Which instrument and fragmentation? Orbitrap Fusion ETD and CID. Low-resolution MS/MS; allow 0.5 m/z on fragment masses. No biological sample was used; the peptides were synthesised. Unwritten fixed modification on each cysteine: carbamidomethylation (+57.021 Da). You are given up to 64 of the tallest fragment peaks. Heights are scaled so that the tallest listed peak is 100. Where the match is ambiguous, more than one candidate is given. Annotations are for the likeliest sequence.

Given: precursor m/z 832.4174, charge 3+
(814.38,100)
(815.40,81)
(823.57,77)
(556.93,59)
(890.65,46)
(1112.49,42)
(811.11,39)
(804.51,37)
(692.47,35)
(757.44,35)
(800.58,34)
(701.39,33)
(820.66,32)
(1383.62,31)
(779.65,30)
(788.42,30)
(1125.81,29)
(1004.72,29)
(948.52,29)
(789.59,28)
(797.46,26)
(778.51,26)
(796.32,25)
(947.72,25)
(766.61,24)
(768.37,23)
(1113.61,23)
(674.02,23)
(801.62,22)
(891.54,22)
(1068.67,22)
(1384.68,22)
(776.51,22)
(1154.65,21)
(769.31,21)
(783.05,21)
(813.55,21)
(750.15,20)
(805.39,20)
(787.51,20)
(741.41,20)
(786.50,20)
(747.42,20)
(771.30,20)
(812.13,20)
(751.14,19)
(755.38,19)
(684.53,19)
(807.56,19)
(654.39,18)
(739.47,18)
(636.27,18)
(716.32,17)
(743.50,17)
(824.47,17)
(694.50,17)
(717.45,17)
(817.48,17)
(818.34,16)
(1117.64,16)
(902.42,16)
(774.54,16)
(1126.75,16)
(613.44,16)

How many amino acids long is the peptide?
A total of 22 residues.

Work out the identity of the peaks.
684.53 [y6], 755.38 [y7 +A], 902.42 [y8 +M(+15.99)], 1112.49 [y10 +PL], 556.93 [y10++], 613.44 [y11++ +L], 890.65 [y16++], 1004.72 [y18++ +LD], 1068.67 [y19++ +Q], 716.32 [b6], 813.55 [b7 +P], 636.27 [b11++], 1383.62 [b12 +L], 692.47 [b12++], 796.32 [b7-NH3], 797.46 [b14++ or y14-H2O++], 1113.61 [y10 13C], 1384.68 [b12 13C]

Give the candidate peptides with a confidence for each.
MDIQLDPARDDLPLM(+15.99)ANTSHIL
Reliability: very strong

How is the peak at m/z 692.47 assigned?
It is b12++ at m/z 692.47: the first 12 residues (MDIQLDPARDDL), charge 2+.

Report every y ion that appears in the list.
y6, y7, y8, y10, y11, y16, y18 and y19.